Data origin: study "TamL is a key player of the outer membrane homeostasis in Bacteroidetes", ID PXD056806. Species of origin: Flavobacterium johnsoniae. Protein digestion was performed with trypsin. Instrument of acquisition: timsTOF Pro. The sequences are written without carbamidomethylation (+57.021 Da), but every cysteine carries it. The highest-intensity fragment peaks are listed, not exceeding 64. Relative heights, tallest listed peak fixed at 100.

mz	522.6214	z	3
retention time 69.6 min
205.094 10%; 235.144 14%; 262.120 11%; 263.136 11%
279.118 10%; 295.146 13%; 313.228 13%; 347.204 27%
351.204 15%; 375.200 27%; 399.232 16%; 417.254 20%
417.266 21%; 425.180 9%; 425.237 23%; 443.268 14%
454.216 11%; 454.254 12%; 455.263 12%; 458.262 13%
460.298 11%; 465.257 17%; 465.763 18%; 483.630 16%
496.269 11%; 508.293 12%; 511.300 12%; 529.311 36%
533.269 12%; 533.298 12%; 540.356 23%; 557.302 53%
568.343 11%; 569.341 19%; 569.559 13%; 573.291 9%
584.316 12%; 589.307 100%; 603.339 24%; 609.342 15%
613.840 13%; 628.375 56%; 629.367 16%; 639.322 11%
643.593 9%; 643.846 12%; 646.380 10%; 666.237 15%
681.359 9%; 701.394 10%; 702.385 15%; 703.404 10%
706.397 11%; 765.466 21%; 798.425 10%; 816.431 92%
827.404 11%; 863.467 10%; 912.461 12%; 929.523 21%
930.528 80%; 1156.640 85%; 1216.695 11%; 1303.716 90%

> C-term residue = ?
R, arginine.

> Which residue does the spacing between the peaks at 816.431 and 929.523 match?
The gap comes to 113.092. The residue that fits is leucine or isoleucine (L/I), residue mass 113.084.

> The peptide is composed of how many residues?
14 residues long.

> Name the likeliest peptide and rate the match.
YVFGGLINLGDNKR (firm, 99%)

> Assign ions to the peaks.
235.14 (a2), 262.12 (internal FGG), 263.14 (b2), 375.20 (internal FGGL), 417.25 (y3), 465.26 (y8++), 589.31 (y5), 643.85 (y12-NH3++), 702.39 (y6), 798.43 (y7-H2O), 816.43 (y7), 929.52 (y8), 1156.64 (y11), 1303.72 (y12)

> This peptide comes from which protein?
Hypothetical lipoprotein (Fjoh_0823, A5FLQ8), residues 432 to 445.

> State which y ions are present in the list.
y3, y5, y6, y7, y8, y11 and y12.